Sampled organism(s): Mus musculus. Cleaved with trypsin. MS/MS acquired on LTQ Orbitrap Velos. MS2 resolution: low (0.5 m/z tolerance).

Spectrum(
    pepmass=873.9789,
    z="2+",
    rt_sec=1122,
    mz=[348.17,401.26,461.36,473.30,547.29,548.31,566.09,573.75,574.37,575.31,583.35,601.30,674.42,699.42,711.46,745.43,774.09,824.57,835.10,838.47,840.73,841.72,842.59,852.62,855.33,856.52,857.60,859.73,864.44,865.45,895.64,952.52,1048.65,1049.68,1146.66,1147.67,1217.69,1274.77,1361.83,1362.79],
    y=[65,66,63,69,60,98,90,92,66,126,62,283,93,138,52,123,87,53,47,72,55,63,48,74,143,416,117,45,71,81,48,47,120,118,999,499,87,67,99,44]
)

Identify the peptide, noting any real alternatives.
SLGKGSAPPGPVPEGQIR
Posterior probability: 99%

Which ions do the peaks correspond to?
473.30 y4, 573.75 y11++ or b13++, 583.35 b7-H2O, 601.30 b7, 699.42 y6, 745.43 y15++, 774.09 y16++, 824.57 a10, 852.62 b10, 895.64 y8, 952.52 y9, 1048.65 b12, 1146.66 y11, 1147.67 y11 M+1, 1217.69 y12, 1274.77 b14, 1361.83 y14, 1362.79 y14 M+1